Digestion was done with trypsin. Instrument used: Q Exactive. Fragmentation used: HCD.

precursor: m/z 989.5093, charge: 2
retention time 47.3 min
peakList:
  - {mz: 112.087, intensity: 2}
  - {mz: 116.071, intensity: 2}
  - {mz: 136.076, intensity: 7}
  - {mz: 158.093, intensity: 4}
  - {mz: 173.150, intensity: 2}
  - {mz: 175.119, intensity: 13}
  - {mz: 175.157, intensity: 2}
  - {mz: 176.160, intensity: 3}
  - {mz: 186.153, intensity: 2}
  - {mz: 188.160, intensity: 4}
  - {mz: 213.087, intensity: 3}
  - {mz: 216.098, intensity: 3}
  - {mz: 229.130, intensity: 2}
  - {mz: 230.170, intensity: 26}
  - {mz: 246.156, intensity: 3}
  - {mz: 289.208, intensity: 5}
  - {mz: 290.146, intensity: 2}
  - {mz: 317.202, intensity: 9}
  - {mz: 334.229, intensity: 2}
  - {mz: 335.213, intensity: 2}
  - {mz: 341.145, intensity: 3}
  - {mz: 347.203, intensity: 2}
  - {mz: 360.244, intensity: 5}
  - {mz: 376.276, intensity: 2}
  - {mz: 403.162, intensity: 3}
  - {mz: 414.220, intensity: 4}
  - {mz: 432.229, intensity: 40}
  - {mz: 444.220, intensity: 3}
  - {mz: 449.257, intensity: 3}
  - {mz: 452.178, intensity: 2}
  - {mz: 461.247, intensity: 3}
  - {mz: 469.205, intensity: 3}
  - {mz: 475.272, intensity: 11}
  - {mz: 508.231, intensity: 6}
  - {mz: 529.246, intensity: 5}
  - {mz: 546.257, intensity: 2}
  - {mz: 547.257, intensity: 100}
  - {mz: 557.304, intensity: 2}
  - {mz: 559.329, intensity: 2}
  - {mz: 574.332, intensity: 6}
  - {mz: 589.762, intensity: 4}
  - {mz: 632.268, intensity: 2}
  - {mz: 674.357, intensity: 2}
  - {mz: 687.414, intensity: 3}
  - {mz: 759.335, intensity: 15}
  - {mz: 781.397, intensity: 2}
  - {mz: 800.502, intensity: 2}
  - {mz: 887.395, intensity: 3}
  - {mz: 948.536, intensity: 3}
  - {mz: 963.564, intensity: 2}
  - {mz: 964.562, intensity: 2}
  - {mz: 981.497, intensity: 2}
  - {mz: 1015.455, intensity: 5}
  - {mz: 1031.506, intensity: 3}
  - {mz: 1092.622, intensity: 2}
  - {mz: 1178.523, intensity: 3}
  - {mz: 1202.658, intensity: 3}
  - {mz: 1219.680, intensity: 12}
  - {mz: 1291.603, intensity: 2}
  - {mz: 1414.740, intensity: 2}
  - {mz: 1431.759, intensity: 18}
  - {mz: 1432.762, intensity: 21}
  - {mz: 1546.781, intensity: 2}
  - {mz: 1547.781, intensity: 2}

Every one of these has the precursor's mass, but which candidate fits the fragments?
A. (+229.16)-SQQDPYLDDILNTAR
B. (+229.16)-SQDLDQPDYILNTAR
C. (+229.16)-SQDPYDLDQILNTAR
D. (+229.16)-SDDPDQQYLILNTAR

(+229.16)-SDDPDQQYLILNTAR, labeled D. A count of matched b and y ions gives 8 for A, 8 for B, 8 for C and 19 for D.

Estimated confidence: almost certain, 99%
Identified fragments:
547.257 b3
432.229 b2
230.170 cleaved tag
1432.762 y12 iso1
1431.759 y12
759.335 b5
175.119 y1
1219.680 y10
317.202 b1
136.076 immonium Y
574.332 y5
1015.455 b7
289.208 a1
529.246 b3-H2O
414.220 b2-H2O
158.093 y1-NH3
1178.523 b8
887.395 b6
341.145 internal PDQ
213.087 internal DP
1202.658 y10-NH3
461.247 y4
444.220 y4-NH3
687.414 y6
246.156 y2
216.098 internal NT
469.205 internal PDQQ
1291.603 b9
800.502 y7
347.203 y3
1547.781 y13 iso1
229.130 y2-NH3
963.564 y8
1414.740 y12-NH3
1546.781 y13
557.304 y5-NH3
632.268 internal PDQQY
112.087 immonium R-NH3